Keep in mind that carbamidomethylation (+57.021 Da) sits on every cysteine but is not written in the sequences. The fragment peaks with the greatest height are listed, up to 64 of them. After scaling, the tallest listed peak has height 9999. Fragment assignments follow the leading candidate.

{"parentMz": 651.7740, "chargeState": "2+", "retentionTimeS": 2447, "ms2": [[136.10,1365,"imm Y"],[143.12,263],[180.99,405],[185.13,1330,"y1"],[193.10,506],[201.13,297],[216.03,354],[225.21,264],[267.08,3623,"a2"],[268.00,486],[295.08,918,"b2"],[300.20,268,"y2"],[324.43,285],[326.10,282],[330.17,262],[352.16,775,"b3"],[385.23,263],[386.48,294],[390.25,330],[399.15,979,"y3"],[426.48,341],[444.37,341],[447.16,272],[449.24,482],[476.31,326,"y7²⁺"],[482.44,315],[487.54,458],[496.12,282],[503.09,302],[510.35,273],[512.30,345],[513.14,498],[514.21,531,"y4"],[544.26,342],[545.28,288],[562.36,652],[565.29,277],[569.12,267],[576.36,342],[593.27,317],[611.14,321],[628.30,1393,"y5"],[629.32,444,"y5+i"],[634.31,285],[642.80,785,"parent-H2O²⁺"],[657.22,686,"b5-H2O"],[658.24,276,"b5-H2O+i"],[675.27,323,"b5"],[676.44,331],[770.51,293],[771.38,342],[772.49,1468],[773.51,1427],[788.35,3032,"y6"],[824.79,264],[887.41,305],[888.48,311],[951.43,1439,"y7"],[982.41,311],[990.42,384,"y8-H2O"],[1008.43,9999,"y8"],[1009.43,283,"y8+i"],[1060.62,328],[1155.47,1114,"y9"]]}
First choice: FFGYCNDVDR[Label:13C(6)15N(4)]
Estimated probability: 99%
Modified residues: a heavy SILAC label on R10
Chemical formula: C51[13C]6H77N11[15N]4O18S
Calculated monoisotopic mass: 1301.5374 Da
Mass error: -3.1 ppm
Share of listed intensity explained: 64%
Backbone bonds with an ion: 9 of 9
Organism: Homo sapiens
Observed mass: 1301.533 Da
Order not fixed by the main ion series: none

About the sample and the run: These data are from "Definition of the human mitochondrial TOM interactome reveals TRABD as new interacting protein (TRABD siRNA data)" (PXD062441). Organism: Homo sapiens. Sample conditions: strain: HEK293 Flp-In T-REx; material: whole cell lysate; medium: SILAC DMEM high glucose with 10% dialyzed FBS; time: 72 h after siRNA transfection; silac mix: TRABD siRNA versus non-targeting siRNA. For digestion, trypsin was used. Instrument: Orbitrap Ascend (fragmentation by HCD). Expect fragment mass errors of up to 0.5 m/z.